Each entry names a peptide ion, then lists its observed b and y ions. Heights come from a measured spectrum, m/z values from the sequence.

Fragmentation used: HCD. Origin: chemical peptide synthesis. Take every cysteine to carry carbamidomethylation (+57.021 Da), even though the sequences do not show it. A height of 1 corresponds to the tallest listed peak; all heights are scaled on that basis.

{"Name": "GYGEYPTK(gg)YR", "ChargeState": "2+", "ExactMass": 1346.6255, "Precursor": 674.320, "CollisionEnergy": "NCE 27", "mz_array": [175.119,221.092,278.114,338.182,389.714,407.156,471.246,535.767,564.278,570.219,580.320,645.809,681.368,778.421,941.484,1010.458,1070.526,1127.548], "intensity_array": [0.02,0.09,0.10,0.04,0.13,0.12,0.13,0.01,0.07,0.06,0.02,0.02,0.06,1.00,0.36,0.01,0.05,0.18], "ion": ["y1","b2","b3","y2","y5(2+)","b4","y6(2+)","y7(2+)","y8(2+)","b5","y3","y9(2+)","y4","y5","y6","b8","y7","y8"]}

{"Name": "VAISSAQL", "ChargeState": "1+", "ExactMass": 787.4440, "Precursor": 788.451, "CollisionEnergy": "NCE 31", "mz_array": [171.113,260.160,284.197,331.198,371.229,458.261,505.262,529.298,657.357], "intensity_array": [0.68,1.00,0.65,0.26,0.69,0.22,0.28,0.45,0.27], "ion": ["b2","y2","b3","y3","b4","b5","y5","b6","b7"]}

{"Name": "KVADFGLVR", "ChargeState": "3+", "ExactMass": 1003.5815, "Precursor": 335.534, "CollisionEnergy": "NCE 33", "mz_array": [175.119,194.139,228.171,274.187,299.208,387.271,414.235,444.293,591.361,618.325], "intensity_array": [0.78,0.03,0.05,1.00,0.09,0.41,0.51,0.73,0.03,0.03], "ion": ["y1","y3(2+)","b2","y2","b3","y3","b4","y4","y5","b6"]}

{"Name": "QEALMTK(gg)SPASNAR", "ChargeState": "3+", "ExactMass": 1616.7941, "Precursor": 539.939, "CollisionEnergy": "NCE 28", "mz_array": [175.119,258.108,308.164,329.146,351.680,360.199,442.230,447.231,472.749,502.247,518.268,523.273,573.270,588.793,615.321,645.335,674.318,680.854,702.353,745.375,944.491,1003.488,1045.538], "intensity_array": [0.02,0.07,0.41,0.05,0.09,0.02,0.05,0.16,0.09,0.01,0.16,0.18,0.04,0.15,1.00,0.04,0.05,0.05,0.47,0.02,0.04,0.01,0.02], "ion": ["y1","b2","y6(2+)","b3","y7(2+)","y3","b4","y4","y8(2+)","b8(2+)","y5","y9(2+)","b5","y10(2+)","y6","y11(2+)","b6","y12(2+)","y7","y13(2+)","y8","b8","y9"]}

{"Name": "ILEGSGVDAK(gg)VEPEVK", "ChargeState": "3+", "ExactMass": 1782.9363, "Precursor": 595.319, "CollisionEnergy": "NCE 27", "mz_array": [147.113,227.175,246.181,356.218,471.766,472.277,507.285,564.798,601.319,642.843,686.359,700.388,714.870,771.388,779.391,835.933,842.425,942.525,1013.563,1128.589,1284.679], "intensity_array": [0.12,0.42,0.11,0.06,0.05,0.48,0.06,0.08,0.23,0.05,0.08,0.33,0.34,0.07,1.00,0.47,0.03,0.12,0.10,0.28,0.03], "ion": ["y1","b2","y2","b3","y7(2+)","y4","y8(2+)","y9(2+)","y5","y11(2+)","y12(2+)","y6","y13(2+)","b8","y14(2+)","y15(2+)","b9","y7","y8","y9","y11"]}

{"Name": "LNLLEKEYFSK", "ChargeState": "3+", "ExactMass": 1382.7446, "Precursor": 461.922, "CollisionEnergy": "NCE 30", "mz_array": [147.113,234.145,356.224,381.213,401.211,465.732,522.274,544.277,578.816,635.838,673.319,801.414,930.457,1043.541], "intensity_array": [0.42,1.00,0.08,0.77,0.09,0.06,0.41,0.83,0.32,0.26,0.87,0.18,0.13,0.11], "ion": ["y1","y2","b6(2+)","y3","y6(2+)","y7(2+)","y8(2+)","y4","y9(2+)","y10(2+)","y5","y6","y7","y8"]}

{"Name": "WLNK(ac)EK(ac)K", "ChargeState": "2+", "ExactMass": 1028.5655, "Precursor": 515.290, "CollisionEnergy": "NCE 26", "mz_array": [147.113,300.171,317.218,365.708,414.214,422.250,446.261,584.319,616.366,730.409,843.493,883.467], "intensity_array": [0.08,0.20,0.12,0.04,0.04,0.03,0.07,0.04,0.12,1.00,0.38,0.03], "ion": ["y1","b2","y2","y5(2+)","b3","y6(2+)","y3","b4","y4","y5","y6","b6"]}

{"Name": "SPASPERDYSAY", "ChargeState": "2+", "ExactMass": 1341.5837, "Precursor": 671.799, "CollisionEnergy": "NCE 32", "mz_array": [182.081,185.092,253.118,256.129,340.150,343.161,363.182,420.696,500.722,502.228,545.744,581.262,628.283,774.342,840.385,903.384,1000.437,1003.448,1087.469,1090.480,1158.506,1161.517,1255.559], "intensity_array": [0.48,0.47,0.17,0.51,0.08,0.25,0.02,0.04,0.04,0.08,0.11,0.02,0.15,0.06,0.07,0.03,1.00,0.10,0.53,0.17,0.42,0.16,0.02], "ion": ["y1","b2","y2","b3","y3","b4","b7(2+)","b8(2+)","y8(2+)","b9(2+)","b10(2+)","b11(2+)","y11(2+)","y6","b8","y7","y8","b9","y9","b10","y10","b11","y11"]}

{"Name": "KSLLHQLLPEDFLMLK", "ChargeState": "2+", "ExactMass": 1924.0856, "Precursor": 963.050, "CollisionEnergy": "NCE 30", "mz_array": [147.113,260.197,391.237,442.302,504.321,579.361,637.859,651.390,707.420,711.393,742.403,767.935,820.504,833.455,889.997,933.588,992.512,1105.596,1218.680,1346.739,1483.798], "intensity_array": [0.11,0.20,0.19,0.17,0.15,0.47,0.22,0.35,0.14,0.73,0.13,0.73,0.43,0.47,0.19,1.00,0.82,0.34,0.17,0.17,0.18], "ion": ["y1","y2","y3","b4","y4","b5","b11(2+)","y5","b6","b12(2+)","y12(2+)","b13(2+)","b7","b14(2+)","b15(2+)","b8","y8","y9","y10","y11","y12"]}

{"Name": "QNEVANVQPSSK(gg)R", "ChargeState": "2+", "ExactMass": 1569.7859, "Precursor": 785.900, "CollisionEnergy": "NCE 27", "mz_array": [175.119,243.109,372.151,417.257,471.220,504.289,542.257,550.794,591.321,600.328,656.300,664.849,688.374,721.871,755.368,816.432,883.427,915.501,1029.544,1100.581,1199.649,1328.692], "intensity_array": [0.04,0.11,0.20,0.03,0.10,0.04,0.07,0.01,0.04,0.02,0.05,0.03,1.00,0.02,0.09,0.62,0.07,0.23,0.36,0.58,0.17,0.08], "ion": ["y1","b2","b3","y2","b4","y3","b5","y9(2+)","y4","y10(2+)","b6","y11(2+)","y5","y12(2+)","b7","y6","b8","y7","y8","y9","y10","y11"]}